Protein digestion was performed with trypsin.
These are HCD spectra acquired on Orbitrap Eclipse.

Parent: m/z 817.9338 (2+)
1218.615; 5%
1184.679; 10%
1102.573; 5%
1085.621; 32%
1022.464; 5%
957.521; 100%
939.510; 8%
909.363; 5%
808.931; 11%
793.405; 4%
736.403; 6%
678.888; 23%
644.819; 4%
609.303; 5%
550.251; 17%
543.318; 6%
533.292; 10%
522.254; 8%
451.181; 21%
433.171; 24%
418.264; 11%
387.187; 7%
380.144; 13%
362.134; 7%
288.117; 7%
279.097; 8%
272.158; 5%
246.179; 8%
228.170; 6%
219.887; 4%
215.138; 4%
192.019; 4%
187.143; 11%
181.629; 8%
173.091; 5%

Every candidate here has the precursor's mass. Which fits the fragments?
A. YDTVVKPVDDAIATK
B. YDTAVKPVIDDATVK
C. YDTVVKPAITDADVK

Answer: B
Per candidate, the matched b and y ions number 4 for A, 16 for B and 5 for C.

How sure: 99%
Ion assignments:
internal-TA 173.091
y2-H2O 228.170
y2 246.179
internal-TAV 272.158
b2 279.097
internal-DTA 288.117
b3-H2O 362.134
b3 380.144
internal-DTAV 387.187
y4 418.264
b4-H2O 433.171
b4 451.181
a5 522.254
y5 533.292
y10++ 543.318
b5 550.251
b11++ 609.303
b12++ 644.819
y13++ 678.888
y14++ 736.403
parent-H2O++ 808.931
y9-H2O 939.510
y9 957.521
y10 1085.621
b10 1102.573
y11 1184.679